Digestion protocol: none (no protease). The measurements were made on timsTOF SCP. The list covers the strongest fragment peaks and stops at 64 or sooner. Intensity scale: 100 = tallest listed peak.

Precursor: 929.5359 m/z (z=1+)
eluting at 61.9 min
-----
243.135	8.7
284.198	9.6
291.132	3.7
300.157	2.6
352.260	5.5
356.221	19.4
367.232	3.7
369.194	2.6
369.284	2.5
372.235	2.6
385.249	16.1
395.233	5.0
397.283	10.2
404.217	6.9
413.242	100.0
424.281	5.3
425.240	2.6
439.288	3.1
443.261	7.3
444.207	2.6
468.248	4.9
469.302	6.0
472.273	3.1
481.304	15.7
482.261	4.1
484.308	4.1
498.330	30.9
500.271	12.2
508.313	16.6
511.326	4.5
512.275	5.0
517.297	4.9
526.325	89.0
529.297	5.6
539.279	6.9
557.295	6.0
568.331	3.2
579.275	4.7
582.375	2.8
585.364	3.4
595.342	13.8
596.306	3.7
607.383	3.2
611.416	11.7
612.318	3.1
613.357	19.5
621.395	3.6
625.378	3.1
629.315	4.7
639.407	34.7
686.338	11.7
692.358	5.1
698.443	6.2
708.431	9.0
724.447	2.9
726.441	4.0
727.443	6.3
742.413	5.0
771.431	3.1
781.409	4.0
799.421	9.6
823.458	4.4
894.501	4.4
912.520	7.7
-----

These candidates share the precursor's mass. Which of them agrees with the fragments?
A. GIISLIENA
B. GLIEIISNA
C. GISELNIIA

B, which is GLIEIISNA. Count of matched b and y ions: 3 for A, 8 for B and 1 for C.

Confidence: 98%
Fragment assignments: {"y3": 291.132, "y4": 404.217, "y5": 517.297, "b3": 284.198, "b4": 413.242, "b5": 526.325, "b6": 639.407, "b7": 726.441, "y5-NH3": 500.271, "y6-NH3": 629.315, "y7-NH3": 742.413, "b4-H2O": 395.233, "b5-H2O": 508.313, "b6-H2O": 621.395, "b7-H2O": 708.431, "b8-NH3": 823.458, "a4": 385.249, "a5": 498.330, "a6": 611.416, "a7": 698.443, "parent-NH3": 912.520, "int. IE": 243.135, "int. LIE": 356.221, "int. LIEI": 469.302}